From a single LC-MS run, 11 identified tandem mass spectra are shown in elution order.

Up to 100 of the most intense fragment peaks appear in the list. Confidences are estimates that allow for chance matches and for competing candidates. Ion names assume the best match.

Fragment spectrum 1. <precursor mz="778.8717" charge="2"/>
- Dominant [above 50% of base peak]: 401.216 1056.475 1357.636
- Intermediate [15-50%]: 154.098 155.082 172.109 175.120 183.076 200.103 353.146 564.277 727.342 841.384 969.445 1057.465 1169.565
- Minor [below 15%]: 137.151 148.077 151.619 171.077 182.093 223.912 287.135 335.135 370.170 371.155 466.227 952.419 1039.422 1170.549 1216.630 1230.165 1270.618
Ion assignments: 175.12: y1 +R, 401.22: y3 +PE, 564.28: y4 +Y, 727.34: y5 +Y, 841.38: y6 +N, 969.45: y7 +Q, 1056.48: y8 +S, 1169.57: y9 +L, 1270.62: y10 +T, 1357.64: y11 +S, 200.10: b2 +QA, 287.14: b3 +S, 952.42: y7-NH3, 182.09: b2-H2O, 183.08: b2-NH3, 370.17: b4-H2O, 371.16: b4-NH3, 172.11: a2
Plausible peptides:
1) QASTLSQNYYPER: 0.99
Share of listed intensity explained: 74%; Bond coverage: 10 of 12; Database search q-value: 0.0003; From protein: CRAL-TRIO domain-containing protein (SMACR_03703, A0A8S9A4I2); Protein's organism: Sordaria macrospora

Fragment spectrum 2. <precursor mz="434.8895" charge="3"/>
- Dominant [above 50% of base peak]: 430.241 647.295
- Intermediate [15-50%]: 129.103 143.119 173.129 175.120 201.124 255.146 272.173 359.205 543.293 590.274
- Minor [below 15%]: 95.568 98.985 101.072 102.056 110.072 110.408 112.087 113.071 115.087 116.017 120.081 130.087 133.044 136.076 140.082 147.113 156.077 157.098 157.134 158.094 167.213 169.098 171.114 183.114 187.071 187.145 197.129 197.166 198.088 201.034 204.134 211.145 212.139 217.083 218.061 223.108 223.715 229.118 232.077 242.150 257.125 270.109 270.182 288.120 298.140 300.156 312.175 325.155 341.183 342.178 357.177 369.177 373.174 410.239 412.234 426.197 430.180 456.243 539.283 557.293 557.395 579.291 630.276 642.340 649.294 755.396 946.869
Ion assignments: 175.12: y1 +R, 272.17: y2 +P, 359.21: y3 +S, 430.24: y4 +A, 590.27: y5 +C[+57.0215], 647.30: y6 +G, 157.10: b2 +VG, 270.18: b3 +I, 456.24: b5 +AD, 557.29: b6 +T, 158.09: y1-NH3, 255.15: y2-NH3, 342.18: y3-NH3, 412.23: y4-H2O, 630.28: y6-NH3, 539.28: b6-H2O, 129.10: a2, 143.12: internal-GI-CO, 171.11: internal-GI, 173.13: internal-TV-CO, 183.11: internal-TV-H2O, 187.07: internal-AD, 201.12: internal-TV, 217.08: internal-DT, 218.06: internal-GC[+57.0215], 232.08: internal-C[+57.0215]A, 242.15: internal-GIA, 270.11: internal-ADT-H2O, 288.12: internal-ADT, 300.16: internal-IAD, 357.18: internal-GIAD, 373.17: internal-DTVG, 112.09: immonium R-NH3, 133.04: immonium C(cam)
Plausible peptides:
1) VGIADTVGC[+57.0215]ASPR: 0.99
Share of listed intensity explained: 73%; Bond coverage: 10 of 12; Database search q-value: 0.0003; From protein: homocitrate synthase (SMACR_00737, A0A8S8ZY16); Protein's organism: Sordaria macrospora

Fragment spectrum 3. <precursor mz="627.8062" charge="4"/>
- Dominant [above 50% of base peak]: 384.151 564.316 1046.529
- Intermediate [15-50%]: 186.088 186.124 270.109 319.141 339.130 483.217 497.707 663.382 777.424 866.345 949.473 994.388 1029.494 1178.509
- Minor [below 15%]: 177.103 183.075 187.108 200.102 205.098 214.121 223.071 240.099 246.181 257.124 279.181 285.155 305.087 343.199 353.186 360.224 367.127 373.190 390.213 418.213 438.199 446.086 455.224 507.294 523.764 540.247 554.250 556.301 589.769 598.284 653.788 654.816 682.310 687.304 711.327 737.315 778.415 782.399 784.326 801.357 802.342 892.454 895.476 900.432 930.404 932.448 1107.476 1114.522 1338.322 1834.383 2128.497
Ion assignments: 246.18: y2 +VK, 360.22: y3 +N, 507.29: y4 +F, 564.32: y5 +G, 663.38: y6 +V, 777.42: y7 +N, 892.45: y8 +D, 949.47: y9 +G, 1046.53: y10 +P, 523.76: y10++, 187.11: b2 +SV, 737.32: b6, 866.35: b7 +E, 994.39: b8 +Q, 497.71: b8++, 1107.48: b9 +L, 554.25: b9++, 1178.51: b10 +A, 589.77: b10++, 653.79: b11++ +Q, 682.31: b12++ +G, 343.20: y3-NH3, 932.45: y9-NH3, 1029.49: y10-NH3, 802.34: b7-CH4SO, 930.40: b8-CH4SO, 1114.52: b10-CH4SO, 177.10: internal-GF-CO, 186.09: internal-QG, 186.12: internal-NV-CO, 200.10: internal-AQ, 205.10: internal-GF, 214.12: internal-NV, 257.12: internal-AQG, 270.11: internal-PGD, 285.16: internal-QGV, 319.14: internal-GFN, 384.15: internal-PGDN, 483.22: internal-PGDNV
Plausible peptides:
1) SVEM[+15.9949]HHEQLAQGVPGDNVGFNVK: 0.99
Share of listed intensity explained: 78%; Bond coverage: 17 of 22; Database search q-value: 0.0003; From protein: Elongation factor 1-alpha (TEF, Q09069); Protein's organism: Sordaria macrospora

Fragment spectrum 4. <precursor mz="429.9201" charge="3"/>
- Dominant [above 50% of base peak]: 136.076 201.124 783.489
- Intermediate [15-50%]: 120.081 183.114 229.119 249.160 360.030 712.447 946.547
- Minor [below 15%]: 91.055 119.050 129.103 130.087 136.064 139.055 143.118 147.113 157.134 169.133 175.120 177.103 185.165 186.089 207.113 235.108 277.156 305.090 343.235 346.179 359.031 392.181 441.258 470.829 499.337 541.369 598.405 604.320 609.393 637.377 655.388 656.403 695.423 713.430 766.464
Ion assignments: 147.11: y1 +K, 343.24: y3 +PV, 499.34: y4 +R, 598.41: y5 +V, 712.45: y6 +N, 783.49: y7 +A, 946.55: y8 +Y, 229.12: b2 +LD, 129.10: y1-H2O, 130.09: y1-NH3, 695.42: y6-NH3, 766.46: y7-NH3, 201.12: a2, 186.09: internal-AN, 207.11: internal-YA-CO, 235.11: internal-YA, 249.16: internal-LY-CO, 277.16: internal-LY, 392.18: internal-DLY, 441.26: internal-ANVR, 136.08: immonium Y
Plausible peptides:
1) LDLYANVRPVK: 0.99
Share of listed intensity explained: 73%; Bond coverage: 8 of 10; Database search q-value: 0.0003; From protein: homoisocitrate dehydrogenase (SMACR_00496, A0A8S9A0K1); Protein's organism: Sordaria macrospora

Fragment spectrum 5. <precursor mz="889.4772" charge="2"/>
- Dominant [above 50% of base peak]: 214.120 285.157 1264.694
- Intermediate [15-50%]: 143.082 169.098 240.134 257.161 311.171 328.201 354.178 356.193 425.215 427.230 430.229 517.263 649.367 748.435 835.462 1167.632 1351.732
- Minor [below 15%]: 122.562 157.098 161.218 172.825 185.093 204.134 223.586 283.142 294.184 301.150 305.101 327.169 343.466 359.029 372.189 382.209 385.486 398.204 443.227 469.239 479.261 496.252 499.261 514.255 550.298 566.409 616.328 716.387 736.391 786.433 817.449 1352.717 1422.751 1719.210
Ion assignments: 204.13: y2 +GK, 430.23: y4 +PE, 517.26: y5 +S, 616.33: y6 +V, 786.43: y8 +AV, 1167.63: y12, 1264.69: y13 +P, 1351.73: y14 +S, 1422.75: y15 +A, 143.08: b2 +AA, 214.12: b3 +A, 285.16: b4 +A, 356.19: b5 +A, 427.23: b6 +A, 514.26: b7 +S, 496.25: b7-H2O, 257.16: a4, 328.20: a5, 157.10: internal-SP-CO, 185.09: internal-SP, 294.18: internal-PPV, 301.15: internal-AAAS, 311.17: internal-PVN, 327.17: internal-AASP, 382.21: internal-PVNA, 479.26: internal-PPVNA, 550.30: internal-PPVNAA
Plausible peptides:
1) AAAAAASPPVNAAVVSPEGK: 0.99
Share of listed intensity explained: 66%; Bond coverage: 12 of 19; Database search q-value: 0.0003; From protein: Fe2OG dioxygenase domain-containing protein (SMACR_05760, A0A8S8ZJZ9); Protein's organism: Sordaria macrospora

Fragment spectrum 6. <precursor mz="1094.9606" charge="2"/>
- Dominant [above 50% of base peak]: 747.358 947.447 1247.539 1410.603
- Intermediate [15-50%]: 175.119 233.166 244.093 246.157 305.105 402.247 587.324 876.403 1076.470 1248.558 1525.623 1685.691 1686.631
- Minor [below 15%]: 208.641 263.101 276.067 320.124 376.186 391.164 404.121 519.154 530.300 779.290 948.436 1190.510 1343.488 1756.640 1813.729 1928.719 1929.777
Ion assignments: 175.12: y1 +R, 246.16: y2 +A, 402.25: y4 +GV, 530.30: y5 +Q, 587.32: y6 +G, 747.36: y7 +C[+57.0215], 876.40: y8 +E, 947.45: y9 +A, 1076.47: y10 +E, 1190.51: y11 +N, 1247.54: y12 +G, 1410.60: y13 +Y, 1525.62: y14 +D, 1685.69: y15 +C[+57.0215], 1813.73: y17 +GA, 1928.72: y18 +D, 376.19: b3 +LFD, 779.29: b7, 233.17: a2, 244.09: internal-NE, 263.10: internal-FD, 320.12: internal-FDG, 404.12: internal-DGAC[+57.0215]
Plausible peptides:
1) LFDGAC[+57.0215]DYGNEAEC[+57.0215]GQGVAR: 0.99
Share of listed intensity explained: 81%; Bond coverage: 16 of 19; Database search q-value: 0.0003; From protein: NADP-dependent oxidoreductase domain-containing protein (SMACR_04649, A0A8S8ZGR5); Protein's organism: Sordaria macrospora

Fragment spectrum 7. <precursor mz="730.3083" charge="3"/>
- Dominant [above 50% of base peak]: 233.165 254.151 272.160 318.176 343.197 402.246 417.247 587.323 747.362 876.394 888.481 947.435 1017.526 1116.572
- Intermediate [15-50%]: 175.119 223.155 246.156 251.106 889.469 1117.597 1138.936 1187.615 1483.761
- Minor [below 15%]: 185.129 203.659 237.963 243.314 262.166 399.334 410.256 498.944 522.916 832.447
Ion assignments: 175.12: y1 +R, 246.16: y2 +A, 402.25: y4 +GV, 587.32: y6 +GQ, 747.36: y7 +C[+57.0215], 876.39: y8 +E, 947.44: y9 +A, 233.17: a2
Plausible peptides:
1) LFDGAC[+57.0215]DYGNEAEC[+57.0215]GQGVAR: 0.90
Share of listed intensity explained: 33%; Bond coverage: 7 of 19; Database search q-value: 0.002; From protein: NADP-dependent oxidoreductase domain-containing protein (SMACR_04649, A0A8S8ZGR5); Protein's organism: Sordaria macrospora
Probable co-eluting peptide: GTIAVEGSDLVVNGK/2 at m/z 729.90, with 272.16: b3, 318.18: y3, 343.20: b4, 417.25: y4, 888.48: y9, 1017.53: y10

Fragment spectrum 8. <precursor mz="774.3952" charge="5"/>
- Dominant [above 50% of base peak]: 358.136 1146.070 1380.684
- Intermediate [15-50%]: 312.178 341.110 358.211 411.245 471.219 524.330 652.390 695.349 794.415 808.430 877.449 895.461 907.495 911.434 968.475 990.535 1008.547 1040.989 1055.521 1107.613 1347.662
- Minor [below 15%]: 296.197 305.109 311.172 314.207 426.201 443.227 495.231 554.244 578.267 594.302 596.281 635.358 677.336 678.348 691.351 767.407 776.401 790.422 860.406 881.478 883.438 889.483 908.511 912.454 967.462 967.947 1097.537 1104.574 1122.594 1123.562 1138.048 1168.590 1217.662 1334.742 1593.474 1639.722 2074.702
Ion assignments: 312.18: y2 +HR, 411.25: y3 +V, 524.33: y4 +L, 652.39: y5 +Q, 767.41: y6 +D, 968.48: y8 +SN, 1055.52: y9 +S, 1168.59: y10 +L, 1380.68: y12 +PD, 967.46: y17++, 1040.99: y18++ +F, 1097.54: y19++ +L, 1146.07: y20++ +P, 358.14: b3 +NEN, 471.22: b4 +I, 635.36: y5-NH3, 341.11: b3-NH3, 1347.66: b14-H2O, 443.23: a4, 296.20: internal-ITV-H2O, 314.21: internal-ITV, 358.21: internal-PLF
Plausible peptides:
1) NENITVVGGHSGVTIVPLFSQSNHPDLSSNDQLVHR: 0.90
Share of listed intensity explained: 52%; Bond coverage: 15 of 35; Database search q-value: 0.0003; From protein: Malate dehydrogenase (SMACR_08400, A0A8S8ZBS2); Protein's organism: Sordaria macrospora

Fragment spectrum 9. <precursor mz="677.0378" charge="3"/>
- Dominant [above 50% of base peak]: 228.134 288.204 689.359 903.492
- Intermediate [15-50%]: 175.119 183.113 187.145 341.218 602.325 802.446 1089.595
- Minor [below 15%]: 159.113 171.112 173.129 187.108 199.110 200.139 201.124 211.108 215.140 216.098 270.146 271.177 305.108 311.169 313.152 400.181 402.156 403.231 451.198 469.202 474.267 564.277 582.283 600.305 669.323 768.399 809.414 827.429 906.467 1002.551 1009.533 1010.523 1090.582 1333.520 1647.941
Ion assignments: 175.12: y1 +R, 288.20: y2 +L, 403.23: y3 +D, 474.27: y4 +A, 602.33: y5 +Q, 689.36: y6 +S, 802.45: y7 +L, 903.49: y8 +T, 1002.55: y9 +V, 1089.60: y10 +S, 228.13: b2 +LN, 341.22: b3 +L, 827.43: b8, 271.18: y2-NH3, 211.11: b2-NH3, 809.41: b8-H2O, 1009.53: b10-H2O, 1010.52: b10-NH3, 200.14: a2, 159.11: internal-SV-CO, 171.11: internal-PT-CO, 173.13: internal-SL-CO, 183.11: internal-SL-H2O, 187.11: internal-SV, 187.15: internal-TL-CO, 199.11: internal-PT, 201.12: internal-SL, 215.14: internal-TL, 216.10: internal-TN, 313.15: internal-PTN, 400.18: internal-PTNS
Plausible peptides:
1) LNLPTNSSLSVTLSQADLR: 0.99
Share of listed intensity explained: 90%; Bond coverage: 13 of 18; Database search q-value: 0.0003; From protein: Diphosphomevalonate decarboxylase (SMACR_03607, A0A8S8ZZ78); Protein's organism: Sordaria macrospora

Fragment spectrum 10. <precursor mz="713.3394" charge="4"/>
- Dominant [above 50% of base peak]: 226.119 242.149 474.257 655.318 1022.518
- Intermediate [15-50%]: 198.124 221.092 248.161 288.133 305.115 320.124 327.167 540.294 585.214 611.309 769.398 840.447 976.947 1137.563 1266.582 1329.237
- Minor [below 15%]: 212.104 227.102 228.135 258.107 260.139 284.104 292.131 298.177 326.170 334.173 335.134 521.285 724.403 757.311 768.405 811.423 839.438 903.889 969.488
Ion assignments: 248.16: y2 +TK, 474.26: y4 +PE, 611.31: y5 +H, 724.40: y6 +I, 811.42: y7 +S, 1022.52: y9 +PN, 1137.56: y10 +D, 1266.58: y11 +E, 221.09: b2 +GY, 334.17: b3 +L, 292.13: internal-YGA, 327.17: internal-PQT, 335.13: internal-NYG, 757.31: internal-PQTWED
Plausible peptides:
1) GYLWNYGAFPQTWEDPNSIHPETK: 0.90
Share of listed intensity explained: 42%; Bond coverage: 10 of 23; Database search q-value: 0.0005; From protein: Inorganic pyrophosphatase (SMACR_00229, A0A8S9A903); Protein's organism: Sordaria macrospora

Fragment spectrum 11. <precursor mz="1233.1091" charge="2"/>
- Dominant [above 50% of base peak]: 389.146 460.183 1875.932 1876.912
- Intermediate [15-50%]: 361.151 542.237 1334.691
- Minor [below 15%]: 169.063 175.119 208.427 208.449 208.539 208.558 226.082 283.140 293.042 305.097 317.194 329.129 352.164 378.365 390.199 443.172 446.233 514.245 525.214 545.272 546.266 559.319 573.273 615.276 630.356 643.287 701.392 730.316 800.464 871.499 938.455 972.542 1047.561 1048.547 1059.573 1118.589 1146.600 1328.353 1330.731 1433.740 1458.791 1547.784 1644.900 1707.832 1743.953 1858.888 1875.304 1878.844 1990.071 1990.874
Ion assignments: 175.12: y1 +R, 317.19: y3 +AA, 446.23: y4 +E, 559.32: y5 +L, 630.36: y6 +A, 701.39: y7 +A, 800.46: y8 +V, 871.50: y9 +A, 972.54: y10 +T, 1059.57: y11 +S, 1146.60: y12 +S, 1334.69: y14 +TS, 1433.74: y15 +V, 1547.78: y16 +N, 1707.83: y17 +C[+57.0215], 1875.93: y19 +PA, 938.46: y19++, 1858.89: y19-NH3, 169.06: b2-NH3, 226.08: b3-NH3, 389.15: b4-NH3, 460.18: b5-NH3, 573.27: b6-NH3, 329.13: internal-PAC[+57.0215], 443.17: internal-PAC[+57.0215]N, 542.24: internal-PAC[+57.0215]NV, 643.29: internal-PAC[+57.0215]NVT
Plausible peptides:
1) ANGYAIPAC[+57.0215]NVTSSSTAVAALEAAR: 0.99
Share of listed intensity explained: 67%; Bond coverage: 16 of 24; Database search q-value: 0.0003; From protein: Fructose-bisphosphate aldolase (SMACR_08213, A0A8S8ZDL3); Protein's organism: Sordaria macrospora

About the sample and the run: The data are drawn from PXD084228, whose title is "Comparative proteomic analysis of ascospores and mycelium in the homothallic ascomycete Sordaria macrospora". organism=Sordaria macrospora. The study compares the proteomes of wild-type Sordaria macrospora sexual spores (ascospores) and vegetative mycelium to understand spore stress resistance. Three biological replicates per stage were analysed by label-free quantitative LC-MS after gel fractionation of each sample. Sample conditions: genotype: wild type; medium: SWG medium. Proteolysis: trypsin. How were the spectra acquired? On Q Exactive HF, using HCD.